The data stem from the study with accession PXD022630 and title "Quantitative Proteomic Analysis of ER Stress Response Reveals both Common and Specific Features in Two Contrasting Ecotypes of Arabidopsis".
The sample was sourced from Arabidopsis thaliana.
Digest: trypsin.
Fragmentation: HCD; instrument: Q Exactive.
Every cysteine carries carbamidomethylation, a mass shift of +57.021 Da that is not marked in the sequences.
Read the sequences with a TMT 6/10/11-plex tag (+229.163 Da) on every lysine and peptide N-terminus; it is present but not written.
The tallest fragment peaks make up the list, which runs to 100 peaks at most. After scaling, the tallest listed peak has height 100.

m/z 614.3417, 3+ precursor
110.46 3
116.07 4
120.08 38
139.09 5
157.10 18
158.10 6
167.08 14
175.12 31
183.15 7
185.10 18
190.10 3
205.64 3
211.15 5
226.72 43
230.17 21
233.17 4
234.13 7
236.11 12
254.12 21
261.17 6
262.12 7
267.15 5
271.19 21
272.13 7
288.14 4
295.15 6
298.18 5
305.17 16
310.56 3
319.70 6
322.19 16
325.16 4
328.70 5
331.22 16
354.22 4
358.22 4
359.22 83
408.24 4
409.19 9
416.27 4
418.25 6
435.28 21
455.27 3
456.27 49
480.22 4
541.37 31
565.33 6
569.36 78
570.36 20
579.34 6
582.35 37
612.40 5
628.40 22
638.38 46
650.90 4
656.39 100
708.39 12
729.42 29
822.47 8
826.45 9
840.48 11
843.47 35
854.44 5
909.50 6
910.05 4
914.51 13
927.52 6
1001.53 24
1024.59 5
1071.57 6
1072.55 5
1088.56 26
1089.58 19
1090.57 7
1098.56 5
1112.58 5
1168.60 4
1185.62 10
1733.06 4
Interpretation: EPISPSSANFFLFR 99%
Modified residues: only the fixed ones
Elemental formula: C84[13C]4H130N19[15N]O23
Monoisotopic mass: 1839.9722 Da
Matched intensity: 78%
Measured neutral mass: 1840.003 Da
Order not fixed by the main ion series: P5-S6
Assigned peaks:
y1+: 175.12
y2+: 322.19
y3+: 435.28
y4+: 582.35
y5+: 729.42
y6+: 843.47
y7+: 914.51
y8+: 1001.53
y10+: 1185.62
b1+: 359.22
b2+: 456.27
b3+: 569.36
b4+: 656.39
b6+: 840.48
b7+: 927.52
y1-NH3+: 158.10
y2-NH3+: 305.17
y3-NH3+: 418.25
y10-NH3+: 1168.60
b4-H2O+: 638.38
b6-H2O+: 822.47
b7-H2O+: 909.50
a1+: 331.22
a3+: 541.37
a4+: 628.40
internal SP-CO: 157.10
internal SP-H2O: 167.08
internal PI-CO: 183.15
internal SP: 185.10
internal PI: 211.15
internal FL-CO: 233.17
internal NF-CO: 234.13
internal SPS-H2O: 254.12
internal FL: 261.17
internal NF: 262.12
internal FF-CO: 267.15
internal SPS: 272.13
internal FF: 295.15
internal PIS: 298.18
internal FFL: 408.24
internal NFF: 409.19
imm. F: 120.08
cleaved tag: 230.17
b3+ M+1: 570.36